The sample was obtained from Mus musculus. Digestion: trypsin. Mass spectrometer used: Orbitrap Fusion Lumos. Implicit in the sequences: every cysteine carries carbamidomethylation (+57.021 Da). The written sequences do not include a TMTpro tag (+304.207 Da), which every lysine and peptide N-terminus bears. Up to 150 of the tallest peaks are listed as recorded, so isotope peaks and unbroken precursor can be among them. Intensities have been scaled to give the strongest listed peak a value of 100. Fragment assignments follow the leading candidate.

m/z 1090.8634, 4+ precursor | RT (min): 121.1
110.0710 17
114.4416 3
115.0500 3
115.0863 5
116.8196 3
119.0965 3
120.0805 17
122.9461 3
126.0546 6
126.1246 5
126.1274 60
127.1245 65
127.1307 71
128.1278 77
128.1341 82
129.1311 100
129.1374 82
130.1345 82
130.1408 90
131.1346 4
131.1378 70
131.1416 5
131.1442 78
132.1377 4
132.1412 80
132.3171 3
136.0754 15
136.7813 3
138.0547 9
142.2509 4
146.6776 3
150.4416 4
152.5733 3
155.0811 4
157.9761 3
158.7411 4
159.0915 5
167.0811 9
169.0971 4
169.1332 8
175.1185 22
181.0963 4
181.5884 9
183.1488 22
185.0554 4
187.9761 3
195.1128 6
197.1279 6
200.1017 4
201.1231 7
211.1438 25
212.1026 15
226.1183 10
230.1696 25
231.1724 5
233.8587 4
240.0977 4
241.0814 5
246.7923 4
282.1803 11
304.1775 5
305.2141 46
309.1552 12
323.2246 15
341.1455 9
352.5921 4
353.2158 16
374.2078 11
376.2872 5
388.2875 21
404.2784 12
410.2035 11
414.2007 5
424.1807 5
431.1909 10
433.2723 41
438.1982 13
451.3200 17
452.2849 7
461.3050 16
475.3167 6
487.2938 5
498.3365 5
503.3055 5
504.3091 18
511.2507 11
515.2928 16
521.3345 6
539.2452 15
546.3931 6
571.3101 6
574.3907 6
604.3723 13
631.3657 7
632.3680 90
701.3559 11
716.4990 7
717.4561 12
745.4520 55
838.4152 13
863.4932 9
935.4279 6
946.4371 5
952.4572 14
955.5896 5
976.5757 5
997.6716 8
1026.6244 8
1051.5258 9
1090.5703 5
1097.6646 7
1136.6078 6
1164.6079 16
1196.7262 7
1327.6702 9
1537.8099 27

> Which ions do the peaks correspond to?
- 110.0710: immonium H
- 120.0805: immonium F
- 126.1246: reporter ion
- 126.1274: reporter ion
- 127.1245: reporter ion
- 127.1307: reporter ion
- 128.1278: reporter ion
- 128.1341: reporter ion
- 129.1311: reporter ion
- 129.1374: reporter ion
- 130.1345: reporter ion
- 130.1408: reporter ion
- 131.1346: reporter ion
- 131.1378: reporter ion
- 131.1416: reporter ion
- 131.1442: reporter ion
- 132.1377: reporter ion
- 132.1412: reporter ion
- 136.0754: immonium Y
- 155.0811: int GP
- 169.1332: int PV-CO
- 175.1185: y1
- 183.1488: int IP-CO
- 195.1128: int PP
- 197.1279: int PV
- 200.1017: int AQ
- 211.1438: int IP
- 212.1026: int PN
- 282.1803: int PLA
- 305.2141: whole tag
- 309.1552: int PPN
- 341.1455: int PNE
- 353.2158: int PLAA
- 374.2078: int PLY
- 431.1909: int PFAD
- 433.2723: b1
- 438.1982: int PPNE
- 452.2849: int QIPL
- 487.2938: int PLYL
- 504.3091: b2
- 515.2928: y5
- 539.2452: int PPNET
- 546.3931: int IK
- 604.3723: a3
- 632.3680: b3
- 701.3559: y7
- 716.4990: int AVIK
- 717.4561: a4
- 745.4520: b4
- 838.4152: y8
- 935.4279: y9-NH3
- 952.4572: y9
- 955.5896: b6
- 1026.6244: b7
- 1051.5258: y10
- 1097.6646: b8
- 1164.6079: y11
- 1196.7262: b9
- 1327.6702: y12
- 1537.8099: y14

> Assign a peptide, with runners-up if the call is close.
QAQIPLAAVIKPFADIPPNETPLYLVNHGESGPVR 99%